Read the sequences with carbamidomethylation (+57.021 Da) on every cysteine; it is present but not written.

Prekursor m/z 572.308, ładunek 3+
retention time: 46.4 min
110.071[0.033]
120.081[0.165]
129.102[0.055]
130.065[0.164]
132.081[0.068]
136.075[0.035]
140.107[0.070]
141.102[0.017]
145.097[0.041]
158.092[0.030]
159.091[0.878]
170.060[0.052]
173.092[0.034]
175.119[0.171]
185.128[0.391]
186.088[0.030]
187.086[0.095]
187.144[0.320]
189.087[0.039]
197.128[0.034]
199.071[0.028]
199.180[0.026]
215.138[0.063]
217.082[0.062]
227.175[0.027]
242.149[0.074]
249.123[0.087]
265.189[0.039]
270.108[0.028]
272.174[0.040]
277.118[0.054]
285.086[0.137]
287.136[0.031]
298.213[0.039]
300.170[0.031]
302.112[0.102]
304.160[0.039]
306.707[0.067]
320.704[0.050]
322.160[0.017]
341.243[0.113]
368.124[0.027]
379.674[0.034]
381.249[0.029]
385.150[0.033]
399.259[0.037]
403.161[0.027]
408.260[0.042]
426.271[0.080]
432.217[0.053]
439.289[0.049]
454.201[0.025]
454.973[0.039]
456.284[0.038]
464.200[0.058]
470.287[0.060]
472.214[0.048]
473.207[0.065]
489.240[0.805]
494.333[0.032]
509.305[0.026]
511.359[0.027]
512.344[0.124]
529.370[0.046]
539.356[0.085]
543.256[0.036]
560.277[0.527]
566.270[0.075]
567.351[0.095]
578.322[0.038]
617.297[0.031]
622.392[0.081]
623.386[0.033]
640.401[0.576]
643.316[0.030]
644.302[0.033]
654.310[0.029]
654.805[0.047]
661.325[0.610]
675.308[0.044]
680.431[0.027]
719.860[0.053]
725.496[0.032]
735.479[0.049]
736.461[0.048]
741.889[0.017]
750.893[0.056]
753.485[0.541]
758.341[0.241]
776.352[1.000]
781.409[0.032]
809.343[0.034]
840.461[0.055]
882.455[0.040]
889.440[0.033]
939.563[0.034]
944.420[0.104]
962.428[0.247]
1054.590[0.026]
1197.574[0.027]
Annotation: 175.119 (y1 +R), 304.160 (y2 +E), 432.217 (y3 +Q), 489.240 (y4 +G), 560.277 (y5 +A), 661.325 (y6 +T), 776.352 (y7 +D), 962.428 (y8 +W), 511.359 (b4), 640.401 (b5 +Q[+0.9840]), 320.704 (b5++), 753.485 (b6 +I), 939.563 (b7 +W), 470.287 (b7++), 1054.590 (b8 +D), 578.322 (b9++ +T), 158.092 (y1-NH3), 287.136 (y2-NH3), 472.214 (y4-NH3), 543.256 (y5-NH3), 643.316 (y6-H2O), 644.302 (y6-NH3), 322.160 (y6-H2O++), 758.341 (y7-H2O), 379.674 (y7-H2O++), 944.420 (y8-H2O), 473.207 (y8-NH3++), 494.333 (b4-NH3), 622.392 (b5-H2O), 623.386 (b5-NH3), 735.479 (b6-H2O), 736.461 (b6-NH3), 725.496 (a6), 145.097 (int(TA-CO)), 173.092 (int(TA)), 186.088 (int(GQ)), 189.087 (int(DT-CO)), 199.071 (int(DT-H2O)), 217.082 (int(DT)), 272.174 (int(IW-CO)), 300.170 (int(IW)), 302.112 (int(WD)), 385.150 (int(WDT-H2O)), 403.161 (int(WDT)), 159.091 (imm(W))
Peptide: KIRLQ[+0.9840]IWDTAGQER
ID confidence: fairly confident, 90%
Modifications: deamidation on Q5 | Elemental formula: C75H123N23O23 | Calculated mass: 1713.9162 Da | Precursor neutral mass: 1713.902 Da

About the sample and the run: Sample species: Homo sapiens. The digestion used trypsin. Fragmented by HCD.